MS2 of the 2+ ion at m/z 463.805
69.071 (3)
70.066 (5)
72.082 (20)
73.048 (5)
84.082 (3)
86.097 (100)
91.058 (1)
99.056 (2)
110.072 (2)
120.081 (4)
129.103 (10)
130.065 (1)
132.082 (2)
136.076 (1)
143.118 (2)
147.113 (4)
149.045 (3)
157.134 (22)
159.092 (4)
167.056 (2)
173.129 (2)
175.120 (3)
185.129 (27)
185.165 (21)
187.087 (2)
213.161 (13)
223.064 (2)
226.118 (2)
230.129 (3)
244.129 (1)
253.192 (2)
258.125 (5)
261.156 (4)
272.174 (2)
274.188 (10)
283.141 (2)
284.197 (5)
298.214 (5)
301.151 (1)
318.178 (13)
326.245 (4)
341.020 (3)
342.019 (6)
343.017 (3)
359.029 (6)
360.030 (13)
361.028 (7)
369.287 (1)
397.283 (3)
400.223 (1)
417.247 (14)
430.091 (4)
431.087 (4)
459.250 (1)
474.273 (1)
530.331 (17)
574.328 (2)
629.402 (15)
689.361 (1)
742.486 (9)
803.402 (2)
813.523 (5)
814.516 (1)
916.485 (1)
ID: IAIVIVGNK
How sure: firm, 99%
Lower-ranked matches: none
Monoisotopic mass: 925.5961 Da | Share of listed intensity explained: 63% | Bond coverage: 8 of 8 | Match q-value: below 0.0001 | Observed mass: 925.595 Da | Stretches of unproven order: none
Assignments:
147.113 → y1
261.156 → y2
318.178 → y3
417.247 → y4
530.331 → y5
629.402 → y6
742.486 → y7
813.523 → y8
185.129 → b2
298.214 → b3
397.283 → b4
129.103 → y1-H2O
244.129 → y2-NH3
301.151 → y3-NH3
400.223 → y4-NH3
157.134 → a2
369.287 → a4
326.245 → internal IVI
72.082 → Imm-V
84.082 → Imm-K-NH3
86.097 → Imm-L/I
Apparently also in the isolation window: VLAWLNDGKDVR, 3+, precursor 462.59. Ions: y1 175.120, b2 213.161, y2 274.188, b3 284.197, y5 574.328, y6 689.361, y7 803.402, y8 916.485

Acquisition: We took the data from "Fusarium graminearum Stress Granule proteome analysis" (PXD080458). Species: Fusarium graminearum. Stress granule-enriched fraction separated by SDS-PAGE; bands excised and trypsin digested; EASY-nLC-1000 with PepMap C18, 90 min gradient; Q Exactive, positive mode, data-dependent top-10 HCD. Sample conditions: extract: stress granule-enriched fraction. Proteins were proteolysed with trypsin. Recorded on Q Exactive.